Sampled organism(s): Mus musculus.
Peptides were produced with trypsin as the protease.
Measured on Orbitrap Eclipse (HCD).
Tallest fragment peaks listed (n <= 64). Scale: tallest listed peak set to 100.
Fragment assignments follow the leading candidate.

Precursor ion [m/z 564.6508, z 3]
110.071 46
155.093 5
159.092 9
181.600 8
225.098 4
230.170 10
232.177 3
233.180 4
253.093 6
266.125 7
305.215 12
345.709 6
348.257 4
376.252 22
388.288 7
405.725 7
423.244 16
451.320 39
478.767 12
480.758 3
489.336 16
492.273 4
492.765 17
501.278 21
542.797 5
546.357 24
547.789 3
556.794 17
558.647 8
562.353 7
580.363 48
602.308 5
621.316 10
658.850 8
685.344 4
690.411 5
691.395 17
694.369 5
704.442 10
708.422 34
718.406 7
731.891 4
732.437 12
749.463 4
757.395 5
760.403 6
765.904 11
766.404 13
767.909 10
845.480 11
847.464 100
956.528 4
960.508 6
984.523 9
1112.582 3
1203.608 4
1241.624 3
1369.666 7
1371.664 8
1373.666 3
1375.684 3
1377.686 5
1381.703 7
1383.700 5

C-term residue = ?
Lysine, symbol K.

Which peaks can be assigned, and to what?
110.071 (Imm-H) | 159.092 (Imm-W) | 225.098 (int. DH-CO) | 253.093 (int. DH) | 266.125 (int. HQ) | 305.215 (intact tag) | 345.709 (y3-H2O^2+) | 348.257 (a1) | 376.252 (b1) | 423.244 (y4^2+) | 451.320 (y1) | 480.758 (y5^2+) | 489.336 (b2) | 492.765 (b6^2+) | 546.357 (b3) | 547.789 (b7-H2O^2+) | 556.794 (b7^2+) | 558.647 (precursor-H2O^3+) | 562.353 (y2-H2O) | 580.363 (y2) | 602.308 (y7^2+) | 621.316 (b8^2+) | 658.850 (y8^2+) | 690.411 (y3-H2O) | 691.395 (y3-NH3) | 704.442 (a4) | 708.422 (y3) | 732.437 (b4) | 845.480 (y4) | 847.464 (b5) | 956.528 (a6) | 960.508 (y5) | 984.523 (b6) | 1112.582 (b7) | 1203.608 (y7) | 1241.624 (b8)

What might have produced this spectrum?
(tmtpro)-ALGWDHQEK(tmtpro) (very strong)

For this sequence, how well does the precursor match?
Error +1.0 ppm vs. calculated m/z 564.6502.

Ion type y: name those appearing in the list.
y1, y2, y3, y4, y5, y7 and y8.